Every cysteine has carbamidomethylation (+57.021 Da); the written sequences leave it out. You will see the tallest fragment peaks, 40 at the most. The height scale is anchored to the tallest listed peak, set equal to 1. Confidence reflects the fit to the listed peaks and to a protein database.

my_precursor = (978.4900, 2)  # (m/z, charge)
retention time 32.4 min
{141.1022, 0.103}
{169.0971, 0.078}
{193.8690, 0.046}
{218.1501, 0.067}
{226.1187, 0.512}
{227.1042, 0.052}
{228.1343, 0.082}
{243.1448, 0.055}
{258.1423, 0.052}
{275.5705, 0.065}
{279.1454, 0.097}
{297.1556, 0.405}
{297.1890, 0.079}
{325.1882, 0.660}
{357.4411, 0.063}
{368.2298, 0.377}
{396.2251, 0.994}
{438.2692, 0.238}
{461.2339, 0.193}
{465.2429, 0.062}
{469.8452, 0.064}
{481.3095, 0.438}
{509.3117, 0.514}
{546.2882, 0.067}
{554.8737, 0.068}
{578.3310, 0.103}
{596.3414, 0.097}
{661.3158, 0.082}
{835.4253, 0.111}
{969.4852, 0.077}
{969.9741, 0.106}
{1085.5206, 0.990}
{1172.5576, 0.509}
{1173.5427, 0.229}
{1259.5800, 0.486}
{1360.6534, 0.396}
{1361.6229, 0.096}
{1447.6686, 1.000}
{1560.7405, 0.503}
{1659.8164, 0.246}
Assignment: APQVLSTSSPAQQAENEAK (0.99)
Modified residues: none | Chemical formula: C81H134N24O32 | Calculated mass: 1954.9596 Da | Intensity explained: 81% | Bond coverage: 11 of 18 | Neutral mass: 1954.965 Da | Order taken from the database: A1-P2, P10-Q13, A14-E15, N16-E17, A18-K19
Ion assignments: [(141.10, "a2"), (169.10, "b2"), (218.15, "y2"), (226.12, "int. PQ"), (228.13, "int. QV"), (279.15, "b3-H2O"), (297.16, "b3"), (325.19, "int. PQV"), (368.23, "a4"), (396.23, "b4"), (438.27, "int. PQVL"), (461.23, "y4"), (509.31, "b5"), (578.33, "b6-H2O"), (596.34, "b6"), (661.32, "y6"), (969.49, "parent-H2O²⁺"), (969.97, "parent-NH3²⁺"), (1085.52, "y10"), (1172.56, "y11"), (1259.58, "y12"), (1447.67, "y14"), (1560.74, "y15"), (1659.82, "y16")]

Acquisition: organism=Homo sapiens. Acquired with HCD fragmentation.